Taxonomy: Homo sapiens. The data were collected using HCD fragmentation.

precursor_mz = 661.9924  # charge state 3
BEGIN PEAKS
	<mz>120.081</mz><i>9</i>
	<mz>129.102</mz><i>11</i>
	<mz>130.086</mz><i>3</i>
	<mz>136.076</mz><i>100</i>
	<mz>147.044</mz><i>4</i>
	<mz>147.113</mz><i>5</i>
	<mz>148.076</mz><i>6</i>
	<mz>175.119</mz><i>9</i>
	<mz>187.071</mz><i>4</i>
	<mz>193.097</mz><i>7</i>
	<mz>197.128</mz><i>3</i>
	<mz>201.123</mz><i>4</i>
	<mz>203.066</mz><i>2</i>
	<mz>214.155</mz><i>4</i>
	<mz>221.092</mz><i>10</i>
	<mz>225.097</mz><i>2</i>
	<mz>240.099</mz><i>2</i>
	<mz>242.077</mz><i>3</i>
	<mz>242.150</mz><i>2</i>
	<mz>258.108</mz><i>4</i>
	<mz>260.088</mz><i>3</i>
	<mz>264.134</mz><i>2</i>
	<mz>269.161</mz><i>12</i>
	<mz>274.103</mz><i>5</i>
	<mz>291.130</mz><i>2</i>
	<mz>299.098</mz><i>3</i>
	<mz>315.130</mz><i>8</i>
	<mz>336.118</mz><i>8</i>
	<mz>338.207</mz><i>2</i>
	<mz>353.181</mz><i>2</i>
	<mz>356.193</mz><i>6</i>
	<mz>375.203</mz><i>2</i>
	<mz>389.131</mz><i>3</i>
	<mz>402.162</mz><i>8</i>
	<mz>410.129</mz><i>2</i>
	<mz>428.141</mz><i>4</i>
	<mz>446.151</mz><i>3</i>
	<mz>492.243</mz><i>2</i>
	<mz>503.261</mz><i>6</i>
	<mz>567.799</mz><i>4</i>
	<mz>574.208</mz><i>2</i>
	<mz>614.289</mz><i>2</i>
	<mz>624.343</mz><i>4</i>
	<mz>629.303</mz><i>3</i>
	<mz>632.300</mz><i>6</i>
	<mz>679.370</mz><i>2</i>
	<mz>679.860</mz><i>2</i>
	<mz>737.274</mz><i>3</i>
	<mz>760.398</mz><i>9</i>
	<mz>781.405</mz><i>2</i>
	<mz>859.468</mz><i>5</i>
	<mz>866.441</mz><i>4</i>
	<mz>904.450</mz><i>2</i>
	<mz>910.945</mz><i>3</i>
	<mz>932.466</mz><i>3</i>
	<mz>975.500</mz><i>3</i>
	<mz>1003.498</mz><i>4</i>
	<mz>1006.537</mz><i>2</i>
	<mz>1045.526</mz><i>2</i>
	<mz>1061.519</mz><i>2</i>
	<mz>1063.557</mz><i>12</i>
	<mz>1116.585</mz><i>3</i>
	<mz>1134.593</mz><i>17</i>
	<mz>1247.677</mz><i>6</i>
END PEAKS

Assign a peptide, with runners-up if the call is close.
YGDSGEQIAGFVKEFSHI (confident, 99%)

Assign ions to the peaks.
Imm-F (120.081), Imm-Y (136.076), internal-GE (187.071), a_2 (193.097), internal-DS (203.066), internal-QI-CO (214.155), b_2 (221.092), internal-SH (225.097), internal-EQ-H2O (240.099), internal-GDS-H2O (242.077), internal-QI (242.150), internal-EQ (258.108), internal-GDS (260.088), y_2 (269.161), internal-SGE (274.103), internal-GEQ (315.130), b_3 (336.118), y_3 (356.193), internal-AGFV (375.203), internal-DSGE (389.131), internal-SGEQ (402.162), internal-KEFS (492.243), y_4 (503.261), y_10²⁺ (567.799), y_5-H2O (614.289), y_11²⁺ (624.343), y_5 (632.300), y_12-H2O²⁺ (679.370), y_12-NH3²⁺ (679.860), b_7 (737.274), y_6 (760.398), y_14²⁺ (781.405), y_7 (859.468), y_17²⁺ (910.945), y_8 (1006.537), y_9 (1063.557), y_10-H2O (1116.585), y_10 (1134.593), y_11 (1247.677)